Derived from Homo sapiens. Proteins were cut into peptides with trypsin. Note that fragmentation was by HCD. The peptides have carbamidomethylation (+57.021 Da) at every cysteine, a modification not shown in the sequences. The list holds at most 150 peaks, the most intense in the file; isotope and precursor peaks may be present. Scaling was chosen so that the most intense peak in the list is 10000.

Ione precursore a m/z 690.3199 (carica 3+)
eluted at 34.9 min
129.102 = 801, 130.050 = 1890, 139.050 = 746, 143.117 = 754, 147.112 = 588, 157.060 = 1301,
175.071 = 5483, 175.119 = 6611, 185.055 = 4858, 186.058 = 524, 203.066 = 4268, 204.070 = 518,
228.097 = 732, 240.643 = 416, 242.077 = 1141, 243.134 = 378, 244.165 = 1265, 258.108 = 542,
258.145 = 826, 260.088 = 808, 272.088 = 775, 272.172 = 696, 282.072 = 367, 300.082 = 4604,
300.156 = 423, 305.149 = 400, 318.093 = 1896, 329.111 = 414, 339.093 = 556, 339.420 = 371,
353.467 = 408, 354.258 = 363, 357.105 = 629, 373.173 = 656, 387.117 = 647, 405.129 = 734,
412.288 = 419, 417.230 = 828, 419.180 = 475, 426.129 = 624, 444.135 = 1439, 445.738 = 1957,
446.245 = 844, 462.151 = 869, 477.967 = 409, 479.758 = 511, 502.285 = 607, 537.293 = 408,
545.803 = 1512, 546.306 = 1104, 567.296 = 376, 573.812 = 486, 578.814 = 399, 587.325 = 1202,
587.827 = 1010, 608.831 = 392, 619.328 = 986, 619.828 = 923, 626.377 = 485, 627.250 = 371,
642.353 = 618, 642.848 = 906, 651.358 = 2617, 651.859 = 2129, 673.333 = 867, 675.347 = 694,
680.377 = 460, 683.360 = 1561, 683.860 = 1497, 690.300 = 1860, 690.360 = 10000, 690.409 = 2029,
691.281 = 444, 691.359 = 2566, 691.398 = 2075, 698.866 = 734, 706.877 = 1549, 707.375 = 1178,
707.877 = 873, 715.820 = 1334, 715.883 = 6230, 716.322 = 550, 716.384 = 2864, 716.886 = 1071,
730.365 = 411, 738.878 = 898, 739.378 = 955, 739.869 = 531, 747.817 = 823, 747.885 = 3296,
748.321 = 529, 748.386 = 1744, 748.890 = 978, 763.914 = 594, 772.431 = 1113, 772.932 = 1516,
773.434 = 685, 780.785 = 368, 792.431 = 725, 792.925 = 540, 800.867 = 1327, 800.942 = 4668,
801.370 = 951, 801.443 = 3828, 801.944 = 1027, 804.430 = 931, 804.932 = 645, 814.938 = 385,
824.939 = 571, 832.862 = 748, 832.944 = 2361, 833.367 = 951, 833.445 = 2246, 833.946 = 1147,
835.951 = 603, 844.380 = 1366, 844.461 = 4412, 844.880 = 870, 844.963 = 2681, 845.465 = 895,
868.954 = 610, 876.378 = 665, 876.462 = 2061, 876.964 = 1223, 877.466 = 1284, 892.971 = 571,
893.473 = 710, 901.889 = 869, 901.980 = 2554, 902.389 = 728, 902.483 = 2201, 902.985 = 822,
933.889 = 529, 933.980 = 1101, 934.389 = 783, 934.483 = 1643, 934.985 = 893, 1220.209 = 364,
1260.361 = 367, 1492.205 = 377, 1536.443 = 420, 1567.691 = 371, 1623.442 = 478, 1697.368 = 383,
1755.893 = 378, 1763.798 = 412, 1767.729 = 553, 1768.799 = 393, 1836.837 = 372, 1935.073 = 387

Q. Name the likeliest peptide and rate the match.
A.
1. DSDSGLEQM(+15.99)SIGHHIRDR	very strong

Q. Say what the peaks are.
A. 175.07 (a2), 175.12 (y1), 185.06 (b2-H2O), 186.06 (b2-H2O M+1), 203.07 (b2), 204.07 (b2 M+1), 242.08 (internal DSG-H2O), 258.15 (internal SGL), 260.09 (internal DSG), 300.08 (b3-H2O), 300.16 (internal GLE), 318.09 (b3), 373.17 (internal DSGL), 387.12 (b4-H2O), 405.13 (b4), 417.23 (y6 2+), 444.14 (b5-H2O), 445.74 (y7 2+), 462.15 (b5), 502.29 (y8 2+), 537.29 (y9-NH3 2+), 545.80 (y9 2+), 546.31 (y9 2+ M+1), 619.33 (y10 2+), 619.83 (y10 2+ M+1), 683.36 (y11 2+), 683.86 (y11 2+ M+1), 738.88 (y12-H2O 2+), 739.38 (y12-H2O 2+ M+1)

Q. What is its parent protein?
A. Myeloid leukemia factor 2 (MLF2, Q15773), residues 143 to 160.

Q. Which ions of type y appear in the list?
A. y1, y6, y7, y8, y9, y10 and y11.

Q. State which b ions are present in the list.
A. b2, b3, b4 and b5.

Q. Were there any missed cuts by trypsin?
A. Yes; the enzyme missed 1, after R16.